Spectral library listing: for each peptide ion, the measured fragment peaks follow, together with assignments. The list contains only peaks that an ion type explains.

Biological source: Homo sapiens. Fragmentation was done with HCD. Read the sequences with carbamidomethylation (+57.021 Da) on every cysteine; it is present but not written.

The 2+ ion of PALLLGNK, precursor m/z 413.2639
129.102  527 (y1-H2O)
141.102  817 (a2)
169.097  999 (b2)
199.181  652 (internal-LL-CO)
227.175  420 (internal-LL)
261.157  140 (y2)
282.180  519 (b3)
318.177  502 (y3)
431.262  714 (y4)
544.346  401 (y5)
657.429  785 (y6)
728.464  784 (y7)
Conf.: 99%

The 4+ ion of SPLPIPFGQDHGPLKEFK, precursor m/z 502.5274
110.072  94 (imm H)
120.081  409 (imm F)
129.103  245 (y1-H2O)
147.113  158 (y1)
157.098  183 (a2)
183.150  546 (internal-PL-CO)
185.093  265 (b2)
211.145  280 (internal-PL)
217.135  264 (internal-PF-CO)
245.131  117 (internal-PF)
280.167  313 (b3-H2O)
294.182  330 (y2)
298.177  274 (b3)
395.231  489 (b4)
405.214  97 (y3-H2O)
478.276  153 (y8++)
480.319  163 (a5)
500.596  429 (y13+++)
508.316  439 (b5)
545.237  137 (internal-PFGQD)
619.324  92 (y11-H2O++)
628.328  553 (y11++)
682.301  96 (internal-PFGQDH)
701.863  551 (y12++)
741.384  134 (y13-H2O++)
741.882  157 (y13-NH3++)
750.389  999 (y13++)
761.459  102 (y6)
818.479  204 (y7)
Conf.: 98%